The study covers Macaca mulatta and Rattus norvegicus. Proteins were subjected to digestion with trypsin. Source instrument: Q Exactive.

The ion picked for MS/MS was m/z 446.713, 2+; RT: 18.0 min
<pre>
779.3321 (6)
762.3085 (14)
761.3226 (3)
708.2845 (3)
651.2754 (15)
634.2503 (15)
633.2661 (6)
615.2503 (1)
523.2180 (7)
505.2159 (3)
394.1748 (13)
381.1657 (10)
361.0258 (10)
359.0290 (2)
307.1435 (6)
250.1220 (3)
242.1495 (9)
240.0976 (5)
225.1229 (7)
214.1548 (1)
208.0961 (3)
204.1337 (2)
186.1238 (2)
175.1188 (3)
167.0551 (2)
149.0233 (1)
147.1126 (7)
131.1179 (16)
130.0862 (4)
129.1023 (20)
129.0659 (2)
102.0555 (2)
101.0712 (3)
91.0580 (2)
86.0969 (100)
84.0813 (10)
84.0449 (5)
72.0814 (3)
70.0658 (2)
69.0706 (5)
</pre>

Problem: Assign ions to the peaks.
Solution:
84.0449,imm(E-H2O)
84.0813,imm(K-NH3)
86.0969,imm(L/I)
101.0712,imm(Q)
102.0555,imm(E)
129.1023,y1-H2O
130.0862,y1-NH3
147.1126,y1
214.1548,a2
225.1229,b2-NH3
242.1495,b2
250.1220,y2
307.1435,y3
381.1657,y7-H2O 2+
394.1748,y4
523.2180,y5
633.2661,y6-H2O
634.2503,y6-NH3
651.2754,y6
761.3226,y7-H2O
762.3085,y7-NH3
779.3321,y7

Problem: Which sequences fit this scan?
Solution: IQQESGCK, almost certain